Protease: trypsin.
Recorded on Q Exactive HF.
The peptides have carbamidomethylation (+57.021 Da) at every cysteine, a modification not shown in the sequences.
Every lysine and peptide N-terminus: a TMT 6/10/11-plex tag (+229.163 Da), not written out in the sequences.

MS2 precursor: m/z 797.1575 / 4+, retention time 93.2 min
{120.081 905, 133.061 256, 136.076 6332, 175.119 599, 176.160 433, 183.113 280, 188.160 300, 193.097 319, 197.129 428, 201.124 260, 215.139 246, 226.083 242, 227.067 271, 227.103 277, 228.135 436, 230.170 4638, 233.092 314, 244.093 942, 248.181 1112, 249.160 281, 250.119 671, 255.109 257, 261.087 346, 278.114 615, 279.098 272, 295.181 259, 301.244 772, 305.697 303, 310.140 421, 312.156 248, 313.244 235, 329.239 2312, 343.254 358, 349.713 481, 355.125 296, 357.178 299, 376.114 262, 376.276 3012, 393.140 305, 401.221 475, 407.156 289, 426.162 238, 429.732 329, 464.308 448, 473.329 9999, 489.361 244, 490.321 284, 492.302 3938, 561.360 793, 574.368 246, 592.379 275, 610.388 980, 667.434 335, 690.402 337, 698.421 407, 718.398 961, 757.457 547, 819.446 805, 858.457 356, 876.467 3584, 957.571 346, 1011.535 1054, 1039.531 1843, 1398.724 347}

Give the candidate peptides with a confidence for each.
VYPETGYINYDQLEENASLFHPK
Match probability: 99%
Alternative assignments: none found

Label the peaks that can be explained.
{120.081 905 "imm F", 133.061 256 "?", 136.076 6332 "imm Y", 175.119 599 "?", 176.160 433 "?", 183.113 280 "internal SL-H2O", 188.160 300 "?", 193.097 319 "?", 197.129 428 "?", 201.124 260 "internal SL", 215.139 246 "?", 226.083 242 "?", 227.067 271 "?", 227.103 277 "internal PE", 228.135 436 "internal IN", 230.170 4638 "cleaved tag", 233.092 314 "?", 244.093 942 "internal DQ", 248.181 1112 "?", 249.160 281 "?", 250.119 671 "internal NY-CO", 255.109 257 "?", 261.087 346 "?", 278.114 615 "internal NY", 279.098 272 "internal YD", 295.181 259 "?", 301.244 772 "a1", 305.697 303 "y3++", 310.140 421 "?", 312.156 248 "?", 313.244 235 "?", 329.239 2312 "b1", 343.254 358 "?", 349.713 481 "?", 355.125 296 "?", 357.178 299 "internal DQL", 376.114 262 "?", 376.276 3012 "y1", 393.140 305 "internal NYD", 401.221 475 "?", 407.156 289 "internal YDQ", 426.162 238 "?", 429.732 329 "?", 464.308 448 "a2", 473.329 9999 "y2", 489.361 244 "?", 490.321 284 "?", 492.302 3938 "b2", 561.360 793 "a3", 574.368 246 "?", 592.379 275 "y3-H2O", 610.388 980 "y3", 667.434 335 "?", 690.402 337 "a4", 698.421 407 "?", 718.398 961 "b4", 757.457 547 "y4", 819.446 805 "b5", 858.457 356 "b6-H2O", 876.467 3584 "b6", 957.571 346 "y6", 1011.535 1054 "a7", 1039.531 1843 "b7", 1398.724 347 "?"}